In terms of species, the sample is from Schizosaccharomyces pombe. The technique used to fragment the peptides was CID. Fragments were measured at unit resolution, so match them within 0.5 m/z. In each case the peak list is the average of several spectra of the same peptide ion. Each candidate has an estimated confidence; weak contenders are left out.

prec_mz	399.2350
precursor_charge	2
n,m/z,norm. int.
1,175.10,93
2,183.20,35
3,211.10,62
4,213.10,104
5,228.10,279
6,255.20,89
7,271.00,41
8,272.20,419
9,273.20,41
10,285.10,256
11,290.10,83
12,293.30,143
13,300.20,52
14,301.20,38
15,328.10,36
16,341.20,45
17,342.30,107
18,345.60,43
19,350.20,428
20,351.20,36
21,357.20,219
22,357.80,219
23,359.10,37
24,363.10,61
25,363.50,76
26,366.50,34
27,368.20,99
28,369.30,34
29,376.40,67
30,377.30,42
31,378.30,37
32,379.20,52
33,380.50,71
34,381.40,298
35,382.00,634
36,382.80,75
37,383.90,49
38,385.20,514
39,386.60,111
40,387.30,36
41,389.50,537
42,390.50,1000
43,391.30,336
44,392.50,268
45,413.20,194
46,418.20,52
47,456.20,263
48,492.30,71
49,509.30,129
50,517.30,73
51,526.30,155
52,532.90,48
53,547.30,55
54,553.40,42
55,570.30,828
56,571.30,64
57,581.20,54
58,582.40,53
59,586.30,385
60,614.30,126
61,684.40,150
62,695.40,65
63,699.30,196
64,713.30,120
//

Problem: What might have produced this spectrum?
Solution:
  INNALPR | 99%

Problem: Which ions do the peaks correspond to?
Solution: y1+ (175.10) | b2-NH3+ (211.10) | b2+ (228.10) | y2-NH3+ (255.20) | y2+ (272.20) | b3+ (342.30) | y3-NH3+ (368.20) | y3-NH3+ M+1 (369.30) | y3+ (385.20) | precursor-H2O++ (390.50) | b4+ (413.20) | y4+ (456.20) | b5-NH3+ (509.30) | b5+ (526.30) | y5+ (570.30) | y5+ M+1 (571.30) | y6+ (684.40)

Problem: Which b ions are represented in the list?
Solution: b2, b3, b4 and b5.